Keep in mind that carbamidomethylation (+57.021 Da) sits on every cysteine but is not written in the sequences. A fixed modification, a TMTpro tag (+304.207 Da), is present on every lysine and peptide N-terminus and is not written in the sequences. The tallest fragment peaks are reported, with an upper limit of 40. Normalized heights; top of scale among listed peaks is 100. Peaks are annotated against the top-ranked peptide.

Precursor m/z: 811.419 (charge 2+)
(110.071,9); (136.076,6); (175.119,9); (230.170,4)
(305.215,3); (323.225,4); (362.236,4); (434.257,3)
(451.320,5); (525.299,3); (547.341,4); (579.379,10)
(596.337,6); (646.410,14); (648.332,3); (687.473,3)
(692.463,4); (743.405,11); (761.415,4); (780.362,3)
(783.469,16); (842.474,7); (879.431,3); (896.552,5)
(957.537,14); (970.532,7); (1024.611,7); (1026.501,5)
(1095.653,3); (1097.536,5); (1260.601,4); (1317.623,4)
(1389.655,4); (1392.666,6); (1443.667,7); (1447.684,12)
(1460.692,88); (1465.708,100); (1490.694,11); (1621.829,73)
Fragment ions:
175.119	y1 +R
780.362	y6
879.431	y7 +V
1026.501	y8 +F
1097.536	y9 +A
1260.601	y10 +Y
362.236	b1 +G
525.299	b2 +Y
596.337	b3 +A
743.405	b4 +F
842.474	b5 +V
970.532	b6 +Q
1621.829	parent
136.076	imm(Y)
305.215	whole tag
Possible peptides:
1) GYAFVQYANER: 0.90
Molecular formula: C68[13C]7H109N17[15N]2O21
Monoisotopic mass: 1620.8221 Da
Intensity explained: 30%
Observed mass: 1620.823 Da
Residues the ladder does not order: Y7-E10

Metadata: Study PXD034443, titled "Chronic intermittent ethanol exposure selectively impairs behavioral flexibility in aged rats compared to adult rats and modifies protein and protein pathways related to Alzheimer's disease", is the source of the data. The biological material was derived from Rattus norvegicus. The sample: material: hippocampus; time: young adult (8 weeks old at start); tmt mix: ethanol gavage and water gavage rats; fraction: 4. Digestion protease: trypsin. Analysis was carried out on Q Exactive HF.